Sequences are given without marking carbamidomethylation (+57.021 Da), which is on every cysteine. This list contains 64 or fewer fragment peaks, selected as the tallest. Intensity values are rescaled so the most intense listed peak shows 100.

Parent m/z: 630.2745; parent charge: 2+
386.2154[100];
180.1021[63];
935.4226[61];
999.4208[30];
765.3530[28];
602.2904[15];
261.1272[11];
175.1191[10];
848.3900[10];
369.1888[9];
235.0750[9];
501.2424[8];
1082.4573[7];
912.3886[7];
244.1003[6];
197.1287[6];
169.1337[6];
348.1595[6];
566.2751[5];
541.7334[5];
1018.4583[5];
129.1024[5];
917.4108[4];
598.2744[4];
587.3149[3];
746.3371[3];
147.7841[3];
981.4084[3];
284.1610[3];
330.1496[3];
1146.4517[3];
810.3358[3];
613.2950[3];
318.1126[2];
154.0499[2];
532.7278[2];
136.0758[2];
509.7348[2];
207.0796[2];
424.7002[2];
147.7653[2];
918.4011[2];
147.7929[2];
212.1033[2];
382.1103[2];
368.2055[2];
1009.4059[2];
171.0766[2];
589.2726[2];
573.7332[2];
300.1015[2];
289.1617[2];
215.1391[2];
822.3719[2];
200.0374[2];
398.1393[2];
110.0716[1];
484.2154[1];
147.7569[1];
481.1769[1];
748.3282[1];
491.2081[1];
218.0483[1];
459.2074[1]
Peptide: IM[Oxidation]SM[Oxidation]YTDPNR
Confidence in the match: 99%
Chemical formula: C51H82N14O19S2
Monoisotopic mass: 1258.5322 Da
Precursor mass error: +1.8 ppm
Intensity explained: 72%
Backbone bonds with an ion: 9 of 9
Measured neutral mass: 1258.534 Da
Peak labels:
136.0758: Y immonium
175.1191: y1
197.1287: b2-CH4SO
207.0796: internal M[Oxidation]S-CO
212.1033: internal PN
235.0750: internal M[Oxidation]S
261.1272: b2
284.1610: b3-CH4SO
289.1617: y2
330.1496: b3-H2O
348.1595: b3
368.2055: y3-H2O
369.1888: y3-NH3
382.1103: internal M[Oxidation]SM[Oxidation]
386.2154: y3
398.1393: internal SM[Oxidation]Y
484.2154: y4-NH3
491.2081: y8-H2O²⁺
501.2424: y4
541.7334: y9-CH4SO²⁺
573.7332: y9²⁺
598.2744: precursor-CH4SO²⁺
602.2904: y5
748.3282: y6-NH3
765.3530: y6
810.3358: b7-CH4SO
848.3900: y7-CH4SO
912.3886: y7
935.4226: y8-CH4SO
981.4084: y8-H2O
999.4208: y8
1082.4573: y9-CH4SO
1146.4517: y9

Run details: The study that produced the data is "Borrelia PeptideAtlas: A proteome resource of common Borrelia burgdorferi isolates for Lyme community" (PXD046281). Organism: Borreliella burgdorferi. Recorded for this sample: run type: fraction series; strain: B31-5A4; extract: total proteome, high pH reversed-phase fractionation; fraction: fraction 1.